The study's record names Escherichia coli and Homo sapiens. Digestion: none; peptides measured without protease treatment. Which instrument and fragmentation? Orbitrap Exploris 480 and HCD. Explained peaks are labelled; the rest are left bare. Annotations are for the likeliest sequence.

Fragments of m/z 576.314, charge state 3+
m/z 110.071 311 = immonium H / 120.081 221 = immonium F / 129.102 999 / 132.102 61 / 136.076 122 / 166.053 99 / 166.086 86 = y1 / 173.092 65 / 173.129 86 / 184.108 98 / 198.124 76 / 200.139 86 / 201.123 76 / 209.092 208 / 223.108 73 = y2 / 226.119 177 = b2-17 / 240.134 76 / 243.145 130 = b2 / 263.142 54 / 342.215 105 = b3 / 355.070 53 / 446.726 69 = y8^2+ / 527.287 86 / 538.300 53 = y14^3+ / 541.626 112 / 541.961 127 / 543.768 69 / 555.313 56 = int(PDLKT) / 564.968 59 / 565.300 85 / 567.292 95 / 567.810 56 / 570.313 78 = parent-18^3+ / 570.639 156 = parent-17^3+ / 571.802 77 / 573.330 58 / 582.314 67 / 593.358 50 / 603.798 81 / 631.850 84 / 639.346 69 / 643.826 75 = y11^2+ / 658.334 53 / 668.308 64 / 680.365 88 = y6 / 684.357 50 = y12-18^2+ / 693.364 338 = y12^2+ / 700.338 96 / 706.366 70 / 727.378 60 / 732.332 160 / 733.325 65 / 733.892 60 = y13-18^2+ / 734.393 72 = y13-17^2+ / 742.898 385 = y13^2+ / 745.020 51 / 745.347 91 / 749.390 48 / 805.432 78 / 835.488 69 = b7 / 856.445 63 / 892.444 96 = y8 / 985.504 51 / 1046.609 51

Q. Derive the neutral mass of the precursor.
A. Mass (neutral) 1725.920 Da, computed as (m/z − 1.00728) × 3.

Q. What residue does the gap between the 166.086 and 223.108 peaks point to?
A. The residue mass of glycine (G) is 57.021, which matches the gap of 57.022.

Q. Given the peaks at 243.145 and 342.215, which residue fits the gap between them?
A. The match is valine (V): gap 99.070, residue mass 99.068.

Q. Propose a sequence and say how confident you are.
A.
  NKVVTRHPDLKTDGF	almost certain, 99%